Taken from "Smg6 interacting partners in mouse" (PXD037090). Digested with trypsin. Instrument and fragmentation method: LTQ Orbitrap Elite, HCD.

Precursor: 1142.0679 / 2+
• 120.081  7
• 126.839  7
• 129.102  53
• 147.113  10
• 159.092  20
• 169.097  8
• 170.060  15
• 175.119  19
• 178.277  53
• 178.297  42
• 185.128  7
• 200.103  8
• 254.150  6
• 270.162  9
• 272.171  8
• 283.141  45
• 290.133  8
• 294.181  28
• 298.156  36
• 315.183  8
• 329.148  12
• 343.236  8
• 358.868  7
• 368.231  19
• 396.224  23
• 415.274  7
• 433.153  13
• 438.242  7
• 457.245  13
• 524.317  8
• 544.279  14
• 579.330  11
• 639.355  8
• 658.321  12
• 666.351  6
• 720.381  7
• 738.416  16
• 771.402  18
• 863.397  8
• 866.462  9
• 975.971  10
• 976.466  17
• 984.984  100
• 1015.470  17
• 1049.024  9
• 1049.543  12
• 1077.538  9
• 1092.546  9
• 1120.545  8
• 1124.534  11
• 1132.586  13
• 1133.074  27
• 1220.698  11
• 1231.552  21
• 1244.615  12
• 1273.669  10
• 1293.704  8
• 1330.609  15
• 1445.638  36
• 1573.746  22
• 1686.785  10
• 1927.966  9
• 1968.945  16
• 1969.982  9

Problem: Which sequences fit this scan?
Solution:
- WKPANLKDVTDEDLNSYFK (99%)

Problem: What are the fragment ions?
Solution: 147.113 [y1] | 294.181 [y2] | 457.245 [y3] | 544.279 [y4] | 658.321 [y5] | 771.402 [y6] | 1015.470 [y8] | 1231.552 [y10] | 1330.609 [y11] | 1445.638 [y12] | 1573.746 [y13] | 1968.945 [y17] | 984.984 [y17++] | 1049.024 [y18++] | 315.183 [b2] | 129.102 [y1-H2O] | 975.971 [y17-H2O++] | 976.466 [y17-NH3++] | 298.156 [b2-NH3] | 1133.074 [p-H2O++] | 169.097 [int(PA)] | 283.141 [int(PAN)] | 396.224 [int(PANL)] | 524.317 [int(PANLK)] | 120.081 [immonium F] | 159.092 [immonium W]

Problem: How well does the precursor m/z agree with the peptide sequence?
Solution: The theoretical value, m/z 1142.0682, yields a relative error of -0.3 ppm.

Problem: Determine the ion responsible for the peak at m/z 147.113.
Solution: m/z: 147.113 | Ion: y1 | Description: the last residue (K), charge 1+

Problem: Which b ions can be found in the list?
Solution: b2.

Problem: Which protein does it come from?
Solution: 3-hydroxyisobutyryl-CoA hydrolase, mitochondrial (Hibch, Q8QZS1), residues 358 to 376.